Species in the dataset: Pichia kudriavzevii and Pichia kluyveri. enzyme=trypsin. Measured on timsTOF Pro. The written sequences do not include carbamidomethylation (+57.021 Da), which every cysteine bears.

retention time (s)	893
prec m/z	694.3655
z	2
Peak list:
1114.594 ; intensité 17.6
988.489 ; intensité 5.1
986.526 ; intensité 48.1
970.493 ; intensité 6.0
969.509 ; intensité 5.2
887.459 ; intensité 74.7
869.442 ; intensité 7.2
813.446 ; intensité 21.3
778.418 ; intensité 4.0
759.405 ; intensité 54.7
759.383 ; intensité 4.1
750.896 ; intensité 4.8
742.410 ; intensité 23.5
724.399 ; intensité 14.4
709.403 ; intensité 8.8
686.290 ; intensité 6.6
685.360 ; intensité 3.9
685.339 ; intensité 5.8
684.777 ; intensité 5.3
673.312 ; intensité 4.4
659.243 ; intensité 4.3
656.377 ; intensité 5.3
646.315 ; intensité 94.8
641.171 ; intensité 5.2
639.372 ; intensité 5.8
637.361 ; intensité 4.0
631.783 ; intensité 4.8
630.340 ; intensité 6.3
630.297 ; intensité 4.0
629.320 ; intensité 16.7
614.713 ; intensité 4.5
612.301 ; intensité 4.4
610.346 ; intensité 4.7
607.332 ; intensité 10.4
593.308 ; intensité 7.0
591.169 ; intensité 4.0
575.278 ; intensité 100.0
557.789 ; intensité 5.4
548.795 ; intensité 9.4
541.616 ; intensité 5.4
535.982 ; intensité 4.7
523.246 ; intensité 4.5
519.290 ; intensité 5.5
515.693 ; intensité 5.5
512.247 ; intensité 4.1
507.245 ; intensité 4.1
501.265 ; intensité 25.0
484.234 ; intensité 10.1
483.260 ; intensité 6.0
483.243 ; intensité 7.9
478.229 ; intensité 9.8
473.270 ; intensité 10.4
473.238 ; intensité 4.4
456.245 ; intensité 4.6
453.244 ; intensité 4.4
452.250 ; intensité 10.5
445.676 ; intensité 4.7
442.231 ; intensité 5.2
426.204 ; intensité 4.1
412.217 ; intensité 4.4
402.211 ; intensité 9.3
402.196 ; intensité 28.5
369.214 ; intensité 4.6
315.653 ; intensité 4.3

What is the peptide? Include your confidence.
{"SSVQVQIAPTSDR": "99%"}

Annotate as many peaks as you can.
y(4) (478.229), y(5) +P (575.278), y(6) +A (646.315), y(7) +I (759.405), y(8) +Q (887.459), y(9) +V (986.526), y(10) +Q (1114.594), y(10)(2+) (557.789), y(11)(2+) +V (607.332), b(4) (402.196), b(5) +V (501.265), b(6) +Q (629.320), b(7) +I (742.410), b(8) +A (813.446), y(8)-18 (869.442), y(9)-17 (969.509), y(10)-18(2+) (548.795), b(5)-18 (483.260), b(5)-17 (484.234), b(6)-17 (612.301), b(7)-18 (724.399), a(5) (473.270), prec-18(2+) (685.360)

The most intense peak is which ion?
Assignment for m/z 575.278: y(5), i.e. the last 5 residues (PTSDR), charge 1+.

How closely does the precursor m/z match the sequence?
By calculation the m/z is 694.3624, which means an error of +4.4 ppm.